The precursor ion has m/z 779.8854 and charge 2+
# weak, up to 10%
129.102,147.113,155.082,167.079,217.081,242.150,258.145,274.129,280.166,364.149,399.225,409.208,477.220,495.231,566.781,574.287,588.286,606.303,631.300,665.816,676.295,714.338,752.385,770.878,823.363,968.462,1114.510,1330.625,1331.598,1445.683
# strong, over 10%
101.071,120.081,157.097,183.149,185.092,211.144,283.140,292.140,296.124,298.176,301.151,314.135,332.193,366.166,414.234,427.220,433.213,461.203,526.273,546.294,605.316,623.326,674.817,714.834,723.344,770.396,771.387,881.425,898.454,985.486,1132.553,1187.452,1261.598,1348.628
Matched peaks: 147.113 (y1), 332.193 (y3), 526.273 (y4), 623.326 (y5), 770.396 (y6), 898.454 (y7), 985.486 (y8), 1132.553 (y9), 566.781 (y9²⁺), 1261.598 (y10), 631.300 (y10²⁺), 1348.628 (y11), 674.817 (y11²⁺), 1445.683 (y12), 723.344 (y12²⁺), 211.144 (b2), 298.176 (b3), 427.220 (b4), 574.287 (b5), 129.102 (y1-H2O), 258.145 (y2-NH3), 606.303 (y5-NH3), 881.425 (y7-NH3), 968.462 (y8-NH3), 1330.625 (y11-H2O), 1331.598 (y11-NH3), 665.816 (y11-H2O²⁺), 714.338 (y12-H2O²⁺), 714.834 (y12-NH3²⁺), 280.166 (b3-H2O), 409.208 (b4-H2O), 183.149 (a2), 399.225 (a4), 546.294 (a5), 770.878 (prec-H2O²⁺), 157.097 (int PS-CO), 185.092 (int PS), 217.081 (int SE), 292.140 (int PH[+57.0215]), 296.124 (int PSE-H2O), 314.135 (int PSE), 364.149 (int SEF), 461.203 (int PSEF), 477.220 (int PH[+57.0215]GQ), 676.295 (int PSEFSQ), 101.071 (Imm-Q), 120.081 (Imm-F)
Likeliest peptide: LPSEFSQFPH[+57.0215]GQK, 75%
Neutral mass: 1557.756 Da

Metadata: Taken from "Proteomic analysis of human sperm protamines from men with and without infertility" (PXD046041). The sample was prepared from Homo sapiens. The sample was digested using trypsin. The measurements were made on Orbitrap Fusion Lumos.